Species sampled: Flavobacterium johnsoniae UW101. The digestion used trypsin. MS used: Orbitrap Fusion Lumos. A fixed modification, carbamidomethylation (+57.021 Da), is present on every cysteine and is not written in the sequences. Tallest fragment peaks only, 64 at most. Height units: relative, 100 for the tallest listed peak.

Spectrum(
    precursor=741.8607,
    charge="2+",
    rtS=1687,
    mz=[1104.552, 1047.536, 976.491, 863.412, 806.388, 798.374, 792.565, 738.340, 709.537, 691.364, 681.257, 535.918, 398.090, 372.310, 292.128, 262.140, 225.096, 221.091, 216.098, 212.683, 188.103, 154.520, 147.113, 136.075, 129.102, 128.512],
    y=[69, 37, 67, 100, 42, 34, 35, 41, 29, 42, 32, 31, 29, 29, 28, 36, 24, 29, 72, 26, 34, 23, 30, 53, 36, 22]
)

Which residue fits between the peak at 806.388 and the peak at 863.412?
Taking the difference yields 57.024, in agreement with glycine (G), residue mass 57.021.

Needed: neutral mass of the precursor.
1481.707 Da = 2 × (m/z − 1.00728).

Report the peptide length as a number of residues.
Residues: 14.

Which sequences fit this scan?
NTYGALGDNTTIDK
Estimated probability: 0.99

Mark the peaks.
| m/z | ion |
|---|---|
| 129.102 | y1-H2O |
| 136.075 | immonium Y |
| 147.113 | y1 |
| 188.103 | a2 |
| 216.098 | b2 |
| 221.091 | int. YG |
| 262.140 | y2 |
| 292.128 | int. YGA |
| 691.364 | y6 |
| 806.388 | y7 |
| 863.412 | y8 |
| 976.491 | y9 |
| 1047.536 | y10 |
| 1104.552 | y11 |

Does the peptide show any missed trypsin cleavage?
Count: 0.

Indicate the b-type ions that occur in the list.
b2.